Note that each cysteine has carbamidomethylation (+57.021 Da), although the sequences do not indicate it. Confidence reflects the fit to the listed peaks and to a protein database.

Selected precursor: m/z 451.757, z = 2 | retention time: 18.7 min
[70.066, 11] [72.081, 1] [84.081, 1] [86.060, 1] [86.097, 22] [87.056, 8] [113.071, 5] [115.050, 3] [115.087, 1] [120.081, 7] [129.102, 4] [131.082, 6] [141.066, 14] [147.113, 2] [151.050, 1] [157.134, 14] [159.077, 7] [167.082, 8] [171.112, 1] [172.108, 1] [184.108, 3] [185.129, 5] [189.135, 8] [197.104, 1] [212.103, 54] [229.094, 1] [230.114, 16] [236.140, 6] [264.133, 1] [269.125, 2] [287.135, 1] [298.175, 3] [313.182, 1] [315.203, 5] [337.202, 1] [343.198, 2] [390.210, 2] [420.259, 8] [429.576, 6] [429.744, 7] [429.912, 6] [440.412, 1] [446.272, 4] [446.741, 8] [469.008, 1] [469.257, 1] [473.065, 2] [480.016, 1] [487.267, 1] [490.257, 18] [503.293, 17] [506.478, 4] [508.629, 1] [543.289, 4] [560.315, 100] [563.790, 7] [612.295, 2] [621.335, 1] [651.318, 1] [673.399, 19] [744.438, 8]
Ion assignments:
560.315  y6
212.103  b3-H2O
86.097  L/I immonium
673.399  y7
503.293  y5
230.114  b3
141.066  b2-H2O
157.134  internal AL-CO
744.438  y8
87.056  internal GG-CO
189.135  y1
159.077  b2
131.082  a2
315.203  a4
185.129  internal AL
446.272  y4
543.289  y6-NH3
115.050  internal GG
343.198  b4
337.202  y7++
172.108  y1-NH3
171.112  internal LG
Ranking:
* GTALGGGSIR[Methyl]	very strong, 99%
Chemical formula: C37H67N13O13; Monoisotopic mass: 901.4981 Da; Intensity explained: 70%; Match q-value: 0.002; From protein: WAS/WASL-interacting protein family member 1 (WIPF1, O43516); Protein positions: 227-236; Species: Homo sapiens; Neutral mass: 901.499 Da; Order not fixed by the main ion series: G1-T2, G7-I9

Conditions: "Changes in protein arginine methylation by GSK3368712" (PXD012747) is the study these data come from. The biological source of the sample is Homo sapiens. The protein sample was treated with trypsin for digestion. Fragmentation was done with HCD.